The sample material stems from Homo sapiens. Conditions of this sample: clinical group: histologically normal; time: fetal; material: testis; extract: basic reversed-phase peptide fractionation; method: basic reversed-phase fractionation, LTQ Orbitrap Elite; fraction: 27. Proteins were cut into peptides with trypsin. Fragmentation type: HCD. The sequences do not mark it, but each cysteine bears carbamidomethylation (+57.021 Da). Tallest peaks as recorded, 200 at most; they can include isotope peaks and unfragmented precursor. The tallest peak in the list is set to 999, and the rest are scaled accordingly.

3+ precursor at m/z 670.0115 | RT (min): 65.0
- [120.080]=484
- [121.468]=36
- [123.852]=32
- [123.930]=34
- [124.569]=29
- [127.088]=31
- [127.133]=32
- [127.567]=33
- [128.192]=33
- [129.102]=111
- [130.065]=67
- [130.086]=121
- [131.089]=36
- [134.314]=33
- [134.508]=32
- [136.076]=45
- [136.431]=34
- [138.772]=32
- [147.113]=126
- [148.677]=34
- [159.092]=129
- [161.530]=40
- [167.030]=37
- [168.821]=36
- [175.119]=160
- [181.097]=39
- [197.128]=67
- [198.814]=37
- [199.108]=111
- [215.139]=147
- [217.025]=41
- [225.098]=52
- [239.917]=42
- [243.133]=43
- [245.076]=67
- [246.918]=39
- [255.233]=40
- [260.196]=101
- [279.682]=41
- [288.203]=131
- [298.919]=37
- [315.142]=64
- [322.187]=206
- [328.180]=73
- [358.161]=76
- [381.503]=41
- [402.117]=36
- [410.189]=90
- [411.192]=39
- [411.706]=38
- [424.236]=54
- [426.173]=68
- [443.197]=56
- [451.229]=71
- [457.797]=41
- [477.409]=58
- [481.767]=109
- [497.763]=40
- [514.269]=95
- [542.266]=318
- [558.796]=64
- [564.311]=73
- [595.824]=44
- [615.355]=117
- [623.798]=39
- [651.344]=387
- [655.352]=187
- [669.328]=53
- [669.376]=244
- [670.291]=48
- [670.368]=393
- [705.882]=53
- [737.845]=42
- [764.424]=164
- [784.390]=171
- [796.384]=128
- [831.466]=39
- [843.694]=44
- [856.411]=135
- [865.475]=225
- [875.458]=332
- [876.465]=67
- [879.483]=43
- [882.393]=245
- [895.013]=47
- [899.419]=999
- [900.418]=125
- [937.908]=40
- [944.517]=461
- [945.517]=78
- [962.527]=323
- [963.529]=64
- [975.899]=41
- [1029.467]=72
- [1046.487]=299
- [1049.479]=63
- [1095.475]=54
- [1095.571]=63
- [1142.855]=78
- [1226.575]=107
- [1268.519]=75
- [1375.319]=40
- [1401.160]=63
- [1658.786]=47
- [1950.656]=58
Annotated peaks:
175.119 y1 +R
322.187 y2 +F
451.229 y3 +E
564.311 y4 +L
651.344 y5 +S
764.424 y6 +I
865.475 y7 +T
962.527 y8 +P
481.767 y8 2+
315.142 b2 +[Carbamyl]-DR
443.197 b3 +Q
542.266 b4 +V
655.352 b5 +L
328.180 b5 2+
784.390 b6 +E
899.419 b7 +D
1046.487 b8 +F
424.236 y7-H2O 2+
944.517 y8-H2O
426.173 b3-NH3
882.393 b7-NH3
1029.467 b8-NH3
1226.575 b10-H2O
514.269 a4
181.097 int PT-H2O
197.128 int TI-H2O
199.108 int PT
215.139 int TI
243.133 int LE
245.076 int ED
358.161 int LED
120.080 Imm-F
900.418 b7 13C
945.517 y8-H2O 13C
963.529 y8 13C
Likeliest peptide: [Carbamyl]-DRQVLEDFPTISLEFR - firm
Mods: carbamylation on the N-terminus | Share of listed intensity explained: 57% | Protein match: Squalene synthase (FDFT1, P37268) | Protein's organism: Homo sapiens | Observed mass: 2007.013 Da | Residues whose order the peaks leave open: D1-R2